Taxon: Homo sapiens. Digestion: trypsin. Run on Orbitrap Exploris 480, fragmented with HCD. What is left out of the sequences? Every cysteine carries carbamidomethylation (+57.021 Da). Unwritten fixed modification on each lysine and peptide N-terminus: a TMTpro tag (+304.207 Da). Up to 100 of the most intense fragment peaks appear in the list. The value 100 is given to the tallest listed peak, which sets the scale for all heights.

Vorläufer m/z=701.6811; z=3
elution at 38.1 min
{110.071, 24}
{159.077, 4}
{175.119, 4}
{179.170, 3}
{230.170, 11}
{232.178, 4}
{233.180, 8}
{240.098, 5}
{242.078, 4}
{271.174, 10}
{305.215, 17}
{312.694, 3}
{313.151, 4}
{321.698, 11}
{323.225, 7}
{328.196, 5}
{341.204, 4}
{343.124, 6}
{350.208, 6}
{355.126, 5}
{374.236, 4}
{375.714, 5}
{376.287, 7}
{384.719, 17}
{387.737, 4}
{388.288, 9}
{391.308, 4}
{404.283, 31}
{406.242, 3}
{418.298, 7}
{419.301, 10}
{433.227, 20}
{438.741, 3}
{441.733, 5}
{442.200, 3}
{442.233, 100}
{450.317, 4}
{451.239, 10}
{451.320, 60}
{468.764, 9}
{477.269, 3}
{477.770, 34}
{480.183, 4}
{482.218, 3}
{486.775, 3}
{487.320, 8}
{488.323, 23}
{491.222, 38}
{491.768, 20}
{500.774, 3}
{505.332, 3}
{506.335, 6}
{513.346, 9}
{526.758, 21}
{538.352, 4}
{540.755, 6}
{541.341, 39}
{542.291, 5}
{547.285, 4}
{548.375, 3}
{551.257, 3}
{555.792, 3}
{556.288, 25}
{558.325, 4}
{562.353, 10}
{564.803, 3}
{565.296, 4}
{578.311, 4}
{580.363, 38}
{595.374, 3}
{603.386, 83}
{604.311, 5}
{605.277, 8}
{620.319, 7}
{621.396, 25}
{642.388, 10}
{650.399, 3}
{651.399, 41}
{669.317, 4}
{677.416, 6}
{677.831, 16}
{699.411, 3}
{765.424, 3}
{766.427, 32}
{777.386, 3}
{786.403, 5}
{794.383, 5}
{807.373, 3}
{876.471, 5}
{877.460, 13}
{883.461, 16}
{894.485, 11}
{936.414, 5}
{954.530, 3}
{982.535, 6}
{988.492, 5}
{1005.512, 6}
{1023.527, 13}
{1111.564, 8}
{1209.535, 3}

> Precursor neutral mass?
2102.021 Da, obtained as 3 × (m/z − 1.00728).

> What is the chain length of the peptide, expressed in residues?
Peptide length = 13 residues.

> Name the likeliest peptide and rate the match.
VHTGS(ph)DVEQDAEK
Certainty: 99%

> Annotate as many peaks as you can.
451.320 is y_1 | 580.363 is y_2 | 651.399 is y_3 | 766.427 is y_4 | 894.485 is y_5 | 1023.527 is y_6 | 404.283 is b_1 | 541.341 is b_2 | 271.174 is b_2(2+) | 642.388 is b_3 | 321.698 is b_3(2+) | 699.411 is b_4 | 350.208 is b_4(2+) | 491.222 is b_6(2+) | 540.755 is b_7(2+) | 605.277 is b_8(2+) | 562.353 is y_2-H2O | 876.471 is y_5-H2O | 877.460 is y_5-NH3 | 438.741 is y_5-H2O(2+) | 1005.512 is y_6-H2O | 312.694 is b_3-H2O(2+) | 341.204 is b_4-H2O(2+) | 384.719 is b_5-H3PO4(2+) | 883.461 is b_6-H3PO4 | 442.233 is b_6-H3PO4(2+) | 482.218 is b_6-H2O(2+) | 982.535 is b_7-H3PO4 | 491.768 is b_7-H3PO4(2+) | 1111.564 is b_8-H3PO4 | 556.288 is b_8-H3PO4(2+) | 620.319 is b_9-H3PO4(2+) | 677.831 is b_10-H3PO4(2+) | 376.287 is a_1 | 513.346 is a_2 | 159.077 is internal-TG | 110.071 is imm(H) | 305.215 is cleaved tag

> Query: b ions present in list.
b1, b2, b3, b4, b6, b7 and b8.

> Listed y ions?
y1, y2, y3, y4, y5 and y6.

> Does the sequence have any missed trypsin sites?
Zero.